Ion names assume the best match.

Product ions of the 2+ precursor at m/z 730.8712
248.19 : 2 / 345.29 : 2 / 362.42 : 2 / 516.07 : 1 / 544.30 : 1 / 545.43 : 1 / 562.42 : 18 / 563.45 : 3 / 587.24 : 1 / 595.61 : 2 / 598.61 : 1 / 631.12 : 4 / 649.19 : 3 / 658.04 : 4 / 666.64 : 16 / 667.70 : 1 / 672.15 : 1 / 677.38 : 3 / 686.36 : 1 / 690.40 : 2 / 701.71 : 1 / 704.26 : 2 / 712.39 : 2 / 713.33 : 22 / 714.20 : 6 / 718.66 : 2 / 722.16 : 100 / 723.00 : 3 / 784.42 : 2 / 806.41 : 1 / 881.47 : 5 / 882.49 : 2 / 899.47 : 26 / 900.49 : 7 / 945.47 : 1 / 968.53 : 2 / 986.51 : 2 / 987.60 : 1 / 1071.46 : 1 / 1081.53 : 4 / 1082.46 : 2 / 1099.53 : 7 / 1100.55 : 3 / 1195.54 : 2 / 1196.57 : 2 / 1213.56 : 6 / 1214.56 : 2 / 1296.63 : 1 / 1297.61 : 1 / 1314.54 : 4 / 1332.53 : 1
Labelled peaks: 248.19 [y2+], 562.42 [y5+], 677.38 [y6+], 631.12 [y11++], 666.64 [y12++], 784.42 [b7+], 899.47 [b8+], 986.51 [b9+], 1099.53 [b10+], 1213.56 [b11+], 881.47 [b8-H2O+], 1081.53 [b10-H2O+], 722.16 [precursor-H2O++], 563.45 [y5+ isotope], 900.49 [b8+ isotope], 987.60 [b9+ isotope], 1100.55 [b10+ isotope], 1214.56 [b11+ isotope]
Hits:
1) EAANLREDSLNTK, probability 0.99
Mods: none
Precursor error: +0.8 ppm
Matched intensity: 72%
Cleavages seen: 7 of 12
Neutral mass: 1459.728 Da

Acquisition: The study covers Bathymodiolus thermophilus and Bathymodiolus azoricus. Sample details: material: gill tissue. For digestion, trypsin was used. MS2 resolution: low (0.5 m/z tolerance).